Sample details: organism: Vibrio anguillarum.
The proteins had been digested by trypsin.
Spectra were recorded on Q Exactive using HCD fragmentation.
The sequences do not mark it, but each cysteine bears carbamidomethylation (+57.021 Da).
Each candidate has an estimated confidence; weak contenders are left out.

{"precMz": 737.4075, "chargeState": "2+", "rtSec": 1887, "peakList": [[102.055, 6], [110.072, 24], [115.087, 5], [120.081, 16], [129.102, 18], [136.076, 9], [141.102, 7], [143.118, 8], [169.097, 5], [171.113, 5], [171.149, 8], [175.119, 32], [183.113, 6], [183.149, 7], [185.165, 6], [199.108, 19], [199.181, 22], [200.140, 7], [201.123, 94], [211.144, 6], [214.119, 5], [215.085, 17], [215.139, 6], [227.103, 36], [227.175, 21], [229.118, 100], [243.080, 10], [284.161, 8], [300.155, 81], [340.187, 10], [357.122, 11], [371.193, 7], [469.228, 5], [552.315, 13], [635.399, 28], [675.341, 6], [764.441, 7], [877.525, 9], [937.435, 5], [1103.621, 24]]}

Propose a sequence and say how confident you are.
1) DIAAPELEPLHLR (very strong)

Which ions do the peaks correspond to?
102.06  imm(E)
110.07  imm(H)
141.10  int. AP-CO
169.10  int. AP
175.12  y1
183.15  int. PL-CO
199.11  int. PE-CO
201.12  a2
211.14  int. PL
227.10  int. PE
229.12  b2
300.16  b3
340.19  int. PEL
371.19  b4
469.23  int. PELE
552.32  y9 2+
635.40  y5
764.44  y6
877.53  y7
1103.62  y9

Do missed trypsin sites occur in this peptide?
None were missed.

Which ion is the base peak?
That's b2 at m/z 229.118, in other words the first 2 residues (DI), charge 1+.